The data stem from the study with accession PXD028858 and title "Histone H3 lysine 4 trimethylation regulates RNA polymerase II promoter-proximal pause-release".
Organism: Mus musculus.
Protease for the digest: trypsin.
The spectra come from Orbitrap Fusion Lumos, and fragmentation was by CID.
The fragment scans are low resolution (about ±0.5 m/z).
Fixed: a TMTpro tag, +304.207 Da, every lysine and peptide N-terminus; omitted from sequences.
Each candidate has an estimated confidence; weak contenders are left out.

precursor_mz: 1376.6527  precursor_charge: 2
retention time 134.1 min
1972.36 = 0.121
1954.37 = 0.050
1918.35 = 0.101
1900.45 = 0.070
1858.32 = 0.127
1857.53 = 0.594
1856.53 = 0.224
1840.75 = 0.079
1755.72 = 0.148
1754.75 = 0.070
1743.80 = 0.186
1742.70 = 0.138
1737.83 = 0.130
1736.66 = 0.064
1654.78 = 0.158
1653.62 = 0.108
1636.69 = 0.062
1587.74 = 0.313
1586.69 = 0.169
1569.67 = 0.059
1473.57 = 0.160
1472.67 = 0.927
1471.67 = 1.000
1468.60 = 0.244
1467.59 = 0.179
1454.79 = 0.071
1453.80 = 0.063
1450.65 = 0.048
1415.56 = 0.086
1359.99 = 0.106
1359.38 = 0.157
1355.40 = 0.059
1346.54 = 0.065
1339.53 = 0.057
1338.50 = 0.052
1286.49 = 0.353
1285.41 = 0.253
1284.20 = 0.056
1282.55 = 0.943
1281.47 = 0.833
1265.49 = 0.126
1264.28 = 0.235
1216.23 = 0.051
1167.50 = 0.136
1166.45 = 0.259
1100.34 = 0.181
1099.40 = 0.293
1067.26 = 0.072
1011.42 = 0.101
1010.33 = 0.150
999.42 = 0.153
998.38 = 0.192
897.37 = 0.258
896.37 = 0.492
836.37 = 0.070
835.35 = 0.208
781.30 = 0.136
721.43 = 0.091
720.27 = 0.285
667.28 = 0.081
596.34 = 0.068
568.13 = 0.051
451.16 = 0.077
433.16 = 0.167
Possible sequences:
* QYANDNGVDGEWTYDD[Dehydrated]ATK: 0.50
* QYANDNGVDGEWTYDDAT[Dehydrated]K: 0.20
* QYANDNGVDGEWTYD[Dehydrated]DATK: 0.15
From protein: Immunoglobulin G-binding protein G (spg, P06654)
Residues: 258-276
Taxon: Streptococcus sp.
Precursor neutral mass: 2751.291 Da
Ion assignments (first sequence): b1 (433.16), y1 (451.16), a2 (568.13), b2 (596.34), b3 (667.28), y4 (720.27), y4 isotope (721.43), b4 (781.30), y5 (835.35), y5 isotope (836.37), b5 (896.37), b5 isotope (897.37), y6 (998.38), y6 isotope (999.42), b6 (1010.33), b6 isotope (1011.42), b7 (1067.26), y7 (1099.40), y7 isotope (1100.34), b8 (1166.45), b8 isotope (1167.50), b9 (1281.47), y8 (1285.41), b10 (1338.50), b11-NH3 (1450.65), b11 (1467.59), y10 (1471.67), y10 isotope (1472.67), y11-NH3 (1569.67), y11 (1586.69), b12-NH3 (1636.69), b12 (1653.62), b13-H2O (1736.66), y13 (1742.70), b13 (1754.75)